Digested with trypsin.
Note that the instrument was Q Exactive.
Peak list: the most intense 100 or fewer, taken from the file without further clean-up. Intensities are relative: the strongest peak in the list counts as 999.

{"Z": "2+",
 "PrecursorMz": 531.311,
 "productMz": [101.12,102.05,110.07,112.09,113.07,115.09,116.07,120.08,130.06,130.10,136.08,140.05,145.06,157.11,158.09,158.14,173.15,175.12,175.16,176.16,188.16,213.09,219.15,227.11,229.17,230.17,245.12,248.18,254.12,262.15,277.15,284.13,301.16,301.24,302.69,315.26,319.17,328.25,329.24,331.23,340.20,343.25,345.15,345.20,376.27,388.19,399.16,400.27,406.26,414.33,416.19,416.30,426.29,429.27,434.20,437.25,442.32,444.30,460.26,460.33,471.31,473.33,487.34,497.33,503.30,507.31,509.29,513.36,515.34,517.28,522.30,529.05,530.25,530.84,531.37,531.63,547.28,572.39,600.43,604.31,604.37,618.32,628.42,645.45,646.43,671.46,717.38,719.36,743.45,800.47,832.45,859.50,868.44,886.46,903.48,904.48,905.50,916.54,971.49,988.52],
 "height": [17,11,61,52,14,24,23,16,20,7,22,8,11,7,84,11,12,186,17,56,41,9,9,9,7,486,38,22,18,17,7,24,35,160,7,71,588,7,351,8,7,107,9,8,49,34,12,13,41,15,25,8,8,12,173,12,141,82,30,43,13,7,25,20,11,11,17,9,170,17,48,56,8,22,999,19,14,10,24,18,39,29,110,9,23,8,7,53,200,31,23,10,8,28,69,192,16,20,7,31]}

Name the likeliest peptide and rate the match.
(+229.16)-LTAIDGSR
Match probability: 0.99

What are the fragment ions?
319.17 -> y3; 230.17 -> intact tag; 743.45 -> b5; 175.12 -> y1; 434.20 -> y4; 515.34 -> b3; 628.42 -> b4; 343.25 -> b1; 158.09 -> y1-NH3; 444.30 -> b2; 315.26 -> a1; 719.36 -> y7; 112.09 -> imm R-NH3; 522.30 -> prec-H2O 2+; 245.12 -> y2-NH3; 301.16 -> y3-H2O; 800.47 -> b6; 618.32 -> y6; 487.34 -> a3; 416.19 -> y4-H2O; 600.43 -> a4; 497.33 -> b3-H2O; 262.15 -> y2; 547.28 -> y5; 145.06 -> internal GS; 416.30 -> a2; 426.29 -> b2-H2O; 157.11 -> y1-H2O

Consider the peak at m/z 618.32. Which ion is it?
m/z 618.32: y6, the last 6 residues (AIDGSR), charge 1+.

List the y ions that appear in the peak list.
y1, y2, y3, y4, y5, y6 and y7.